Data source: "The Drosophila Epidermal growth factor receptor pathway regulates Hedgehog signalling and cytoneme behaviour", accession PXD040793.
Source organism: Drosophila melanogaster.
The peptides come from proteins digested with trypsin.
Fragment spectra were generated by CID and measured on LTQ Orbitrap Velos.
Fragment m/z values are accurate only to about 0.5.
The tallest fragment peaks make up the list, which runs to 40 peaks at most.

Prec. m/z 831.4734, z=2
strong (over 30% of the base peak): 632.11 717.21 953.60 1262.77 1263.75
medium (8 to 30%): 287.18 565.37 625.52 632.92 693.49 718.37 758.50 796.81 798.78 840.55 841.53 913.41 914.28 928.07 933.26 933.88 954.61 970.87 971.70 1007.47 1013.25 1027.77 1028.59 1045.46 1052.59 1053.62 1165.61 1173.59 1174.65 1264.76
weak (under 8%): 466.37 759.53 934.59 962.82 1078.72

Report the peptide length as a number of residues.
Residues: 14.

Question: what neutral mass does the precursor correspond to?
1660.932 Da, from (m/z − 1.00728) × 2.

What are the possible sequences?
1) NDGLPIVIFKVQYR | 99%

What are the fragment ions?
287.18 (b3), 466.37 (y3), 565.37 (y4), 632.11 (y10++), 693.49 (y5), 717.21 (y12++), 840.55 (y6), 841.53 (y6 iso1), 953.60 (y7), 954.61 (y7 iso1), 1052.59 (y8), 1053.62 (y8 iso1), 1262.77 (y10), 1263.75 (y10 iso1)